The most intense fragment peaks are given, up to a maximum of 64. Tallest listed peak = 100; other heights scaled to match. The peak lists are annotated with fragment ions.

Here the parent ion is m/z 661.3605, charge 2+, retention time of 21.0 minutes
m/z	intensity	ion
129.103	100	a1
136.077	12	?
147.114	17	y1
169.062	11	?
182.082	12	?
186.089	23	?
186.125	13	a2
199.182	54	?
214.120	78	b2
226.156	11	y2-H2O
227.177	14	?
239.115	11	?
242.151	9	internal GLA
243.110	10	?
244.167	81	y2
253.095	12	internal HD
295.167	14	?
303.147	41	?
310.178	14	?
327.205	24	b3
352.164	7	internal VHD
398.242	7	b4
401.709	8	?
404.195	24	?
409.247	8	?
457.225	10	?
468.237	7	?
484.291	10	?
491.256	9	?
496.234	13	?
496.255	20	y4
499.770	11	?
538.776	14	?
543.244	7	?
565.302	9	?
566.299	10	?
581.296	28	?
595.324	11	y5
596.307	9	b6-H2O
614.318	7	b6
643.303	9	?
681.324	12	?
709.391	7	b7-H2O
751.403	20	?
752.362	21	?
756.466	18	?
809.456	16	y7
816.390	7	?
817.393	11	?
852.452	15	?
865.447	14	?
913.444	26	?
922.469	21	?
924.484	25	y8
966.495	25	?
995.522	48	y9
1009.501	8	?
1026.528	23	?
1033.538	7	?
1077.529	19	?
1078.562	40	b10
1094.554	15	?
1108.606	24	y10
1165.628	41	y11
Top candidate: (+57.02)-VGLADTLVHDPK [80%]
Measured neutral mass: 1320.706 Da

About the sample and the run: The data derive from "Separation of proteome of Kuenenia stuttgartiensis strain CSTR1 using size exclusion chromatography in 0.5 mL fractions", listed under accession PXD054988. The sample analysed here came from Candidatus Kuenenia stuttgartensis. The sample: run type: fraction series; strain: CSTR1; material: cell extract; extract: size exclusion fraction F3 (0.5 mL); fraction: F3. Digestion of the proteins employed trypsin. Measured on Orbitrap Fusion (HCD).